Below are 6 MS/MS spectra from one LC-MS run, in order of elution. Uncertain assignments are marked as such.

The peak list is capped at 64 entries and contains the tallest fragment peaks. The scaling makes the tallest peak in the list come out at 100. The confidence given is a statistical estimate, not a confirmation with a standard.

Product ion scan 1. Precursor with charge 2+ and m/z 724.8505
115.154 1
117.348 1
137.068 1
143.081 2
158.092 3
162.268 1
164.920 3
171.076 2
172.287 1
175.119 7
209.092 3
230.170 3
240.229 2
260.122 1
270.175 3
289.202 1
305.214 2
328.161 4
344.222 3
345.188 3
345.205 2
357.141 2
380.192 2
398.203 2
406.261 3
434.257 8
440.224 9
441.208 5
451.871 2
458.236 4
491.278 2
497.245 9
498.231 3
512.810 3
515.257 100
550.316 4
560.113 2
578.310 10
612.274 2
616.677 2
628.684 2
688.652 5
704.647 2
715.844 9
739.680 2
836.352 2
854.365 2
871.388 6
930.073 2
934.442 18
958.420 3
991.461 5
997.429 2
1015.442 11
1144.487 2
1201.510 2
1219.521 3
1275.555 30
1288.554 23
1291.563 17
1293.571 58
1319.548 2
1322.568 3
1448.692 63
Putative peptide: [TMTpro]-EGSP[Oxidation]GADGP[Oxidation]P[Oxidation]GR
Est. probability: 70%
Close rivals: other (30%)
Marked peaks: 143.081 = internal P[Oxidation]G-CO | 158.092 = y1-NH3 | 171.076 = internal P[Oxidation]G | 175.119 = y1 | 305.214 = intact tag | 328.161 = y3-NH3 | 345.188 = y3 | 357.141 = internal P[Oxidation]GAD | 406.261 = a1 | 434.257 = b1 | 440.224 = y4-H2O | 441.208 = y4-NH3 | 458.236 = y4 | 491.278 = b2 | 498.231 = y5-NH3 | 515.257 = y5 | 550.316 = a3 | 578.310 = b3 | 612.274 = y6-H2O | 715.844 = p-H2O++ | 854.365 = y9-NH3 | 871.388 = y9 | 934.442 = b7 | 958.420 = y10 | 991.461 = b8 | 997.429 = y11-H2O | 1015.442 = y11 | 1448.692 = p

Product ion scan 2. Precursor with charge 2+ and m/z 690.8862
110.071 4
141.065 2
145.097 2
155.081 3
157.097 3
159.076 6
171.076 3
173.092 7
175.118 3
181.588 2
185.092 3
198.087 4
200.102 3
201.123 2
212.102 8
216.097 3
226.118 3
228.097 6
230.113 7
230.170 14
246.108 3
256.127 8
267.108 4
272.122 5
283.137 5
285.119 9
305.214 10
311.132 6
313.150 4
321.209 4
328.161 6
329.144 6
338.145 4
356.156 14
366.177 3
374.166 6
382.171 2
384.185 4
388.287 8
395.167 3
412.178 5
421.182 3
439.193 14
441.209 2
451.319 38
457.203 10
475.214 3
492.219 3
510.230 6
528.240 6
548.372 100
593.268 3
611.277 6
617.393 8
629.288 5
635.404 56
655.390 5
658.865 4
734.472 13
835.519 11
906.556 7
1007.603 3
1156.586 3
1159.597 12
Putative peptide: SGTGATATVSPK[TMTpro]
Est. probability: 99%
PTMs: a TMTpro tag on K12; Cleavages seen: 8 of 11; Organism: Mus musculus; Order not fixed by the main ion series: S1-T3, G4-A5
Marked peaks: 141.065 = internal GT-H2O | 145.097 = internal AT-CO | 155.081 = internal AT-H2O | 157.097 = internal SP-CO | 159.076 = internal GT | 173.092 = internal AT | 185.092 = internal SP | 198.087 = internal GTG-H2O | 201.123 = internal TV | 212.102 = internal TGA-H2O | 216.097 = internal GTG | 228.097 = b3-H2O | 230.113 = internal TGA | 246.108 = b3 | 285.119 = b4-H2O | 305.214 = intact tag | 356.156 = b5-H2O | 374.166 = b5 | 451.319 = y1 | 457.203 = b6-H2O | 475.214 = b6 | 528.240 = b7-H2O | 548.372 = y2 | 617.393 = y3-H2O | 629.288 = b8-H2O | 635.404 = y3 | 734.472 = y4 | 835.519 = y5 | 906.556 = y6 | 1007.603 = y7

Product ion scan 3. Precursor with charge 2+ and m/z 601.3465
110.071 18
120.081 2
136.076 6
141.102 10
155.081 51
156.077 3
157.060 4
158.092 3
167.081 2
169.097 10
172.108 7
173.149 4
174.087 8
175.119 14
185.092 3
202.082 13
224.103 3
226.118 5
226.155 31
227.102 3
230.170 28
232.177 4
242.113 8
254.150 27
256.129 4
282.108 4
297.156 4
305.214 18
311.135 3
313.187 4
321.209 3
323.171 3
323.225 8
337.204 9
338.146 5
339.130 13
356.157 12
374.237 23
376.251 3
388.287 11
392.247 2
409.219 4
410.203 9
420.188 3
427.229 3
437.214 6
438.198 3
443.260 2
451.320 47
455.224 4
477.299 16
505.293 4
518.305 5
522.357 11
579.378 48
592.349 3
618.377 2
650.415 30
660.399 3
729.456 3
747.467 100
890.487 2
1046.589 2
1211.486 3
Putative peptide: NSPGVPAGAK[TMTpro]
Est. probability: 99%
PTMs: a TMTpro tag on K10; Cleavages seen: 7 of 9; Organism: Mus musculus; Order not fixed by the main ion series: N1-S2, P3-G4
Marked peaks: 141.102 = internal PA-CO | 155.081 = internal PG | 167.081 = internal SP-H2O | 169.097 = internal PA | 174.087 = a2 | 185.092 = internal SP | 202.082 = b2 | 224.103 = internal SPG-H2O | 226.118 = internal PAG | 242.113 = internal SPG | 254.150 = internal PGV | 282.108 = b3-NH3 | 297.156 = internal PAGA | 305.214 = intact tag | 338.146 = b4-H2O | 339.130 = b4-NH3 | 356.157 = b4 | 374.237 = y5++ | 427.229 = a5 | 437.214 = b5-H2O | 438.198 = b5-NH3 | 451.320 = y1 | 455.224 = b5 | 522.357 = y2 | 579.378 = y3 | 650.415 = y4 | 747.467 = y5

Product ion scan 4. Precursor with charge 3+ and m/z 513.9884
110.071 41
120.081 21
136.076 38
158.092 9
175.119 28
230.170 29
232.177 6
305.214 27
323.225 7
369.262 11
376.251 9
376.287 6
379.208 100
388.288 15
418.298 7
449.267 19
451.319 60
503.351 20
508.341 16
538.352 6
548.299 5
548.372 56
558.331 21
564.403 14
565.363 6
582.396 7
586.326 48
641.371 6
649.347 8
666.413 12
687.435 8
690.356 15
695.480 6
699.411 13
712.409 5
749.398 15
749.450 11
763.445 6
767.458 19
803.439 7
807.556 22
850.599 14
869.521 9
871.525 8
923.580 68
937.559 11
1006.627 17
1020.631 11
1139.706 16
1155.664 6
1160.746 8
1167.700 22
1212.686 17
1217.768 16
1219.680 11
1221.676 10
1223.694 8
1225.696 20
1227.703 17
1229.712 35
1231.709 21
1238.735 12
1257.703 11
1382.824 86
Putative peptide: [TMTpro]-SGHLYIIK[TMTpro] via the M+1 peak
Est. probability: 75%
Close rivals: other (25%)
Marked peaks: 110.071 = imm(H) | 136.076 = imm(Y) | 305.214 = intact tag | 449.267 = b2 | 451.319 = y1 | 558.331 = a3 | 564.403 = y2 | 586.326 = b3 | 699.411 = b4

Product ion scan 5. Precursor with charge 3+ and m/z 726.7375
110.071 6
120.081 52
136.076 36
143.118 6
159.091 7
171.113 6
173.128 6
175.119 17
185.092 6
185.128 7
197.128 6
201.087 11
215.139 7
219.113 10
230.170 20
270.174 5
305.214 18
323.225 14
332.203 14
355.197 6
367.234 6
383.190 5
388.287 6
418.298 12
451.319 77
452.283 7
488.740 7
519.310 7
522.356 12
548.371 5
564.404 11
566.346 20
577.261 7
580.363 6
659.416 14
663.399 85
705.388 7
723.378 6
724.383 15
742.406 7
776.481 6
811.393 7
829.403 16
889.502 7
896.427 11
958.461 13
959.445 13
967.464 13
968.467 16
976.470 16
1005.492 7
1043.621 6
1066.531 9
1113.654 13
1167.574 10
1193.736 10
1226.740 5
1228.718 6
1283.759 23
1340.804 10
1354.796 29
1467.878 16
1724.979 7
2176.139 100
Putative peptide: QTAVSVENFIAELLPDK[TMTpro]
Est. probability: 90%
PTMs: a TMTpro tag on K17; Cleavages seen: 6 of 16; Organism: Mus musculus; Order not fixed by the main ion series: Q1-N8, I10-L13
Marked peaks: 120.081 = imm(F) | 305.214 = intact tag | 332.203 = y3++ | 383.190 = b4-NH3 | 451.319 = y1 | 566.346 = y2 | 663.399 = y3 | 776.481 = y4 | 811.393 = b8-H2O | 829.403 = b8 | 958.461 = b9-H2O | 959.445 = b9-NH3 | 976.470 = b9

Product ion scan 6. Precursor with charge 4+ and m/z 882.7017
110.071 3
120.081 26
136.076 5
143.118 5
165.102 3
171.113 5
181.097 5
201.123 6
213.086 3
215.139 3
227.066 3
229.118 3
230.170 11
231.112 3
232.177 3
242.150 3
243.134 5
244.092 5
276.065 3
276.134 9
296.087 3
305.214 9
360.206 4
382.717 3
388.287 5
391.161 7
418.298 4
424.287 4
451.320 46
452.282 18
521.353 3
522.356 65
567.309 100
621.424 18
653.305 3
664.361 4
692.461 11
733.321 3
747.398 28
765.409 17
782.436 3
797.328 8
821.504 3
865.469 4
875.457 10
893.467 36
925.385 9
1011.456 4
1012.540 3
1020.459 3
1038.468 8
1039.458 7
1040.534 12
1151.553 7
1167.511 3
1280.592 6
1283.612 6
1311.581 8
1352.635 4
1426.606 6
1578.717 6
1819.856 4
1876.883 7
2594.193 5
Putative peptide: [TMTpro]-FDPTQFQDC[Carbamidomethyl]IIQGLTETGTDLEAVAK[TMTpro] plus a sodium ion in place of a proton (+21.982 Da), site not determined
Est. probability: 90%
Organism: Mus musculus
Marked peaks: 120.081 = imm(F) | 143.118 = internal GL-CO | 171.113 = internal GL | 201.123 = internal DL-CO | 213.086 = internal DP | 215.139 = internal LT | 229.118 = internal DL | 242.150 = internal IQ | 243.134 = internal LE | 276.134 = internal QF | 305.214 = intact tag | 424.287 = a1 | 451.320 = y1 | 452.282 = b1 | 522.356 = y2 | 567.309 = b2 | 621.424 = y3 | 664.361 = b3 | 692.461 = y4 | 747.398 = b4-H2O | 765.409 = b4 | 821.504 = y5 | 865.469 = a5 | 875.457 = b5-H2O | 893.467 = b5 | 1012.540 = a6 | 1040.534 = b6 | 1578.717 = b10 | 1819.856 = b12 | 1876.883 = b13 | 2594.193 = b20

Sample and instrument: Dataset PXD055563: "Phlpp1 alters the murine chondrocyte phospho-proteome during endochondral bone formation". The analysed material came from Mus musculus. Recorded for this sample: material: chondrocytes; extract: total protein (unenriched); fraction: 05. The protease used was trypsin. Instrument = Orbitrap Fusion Lumos.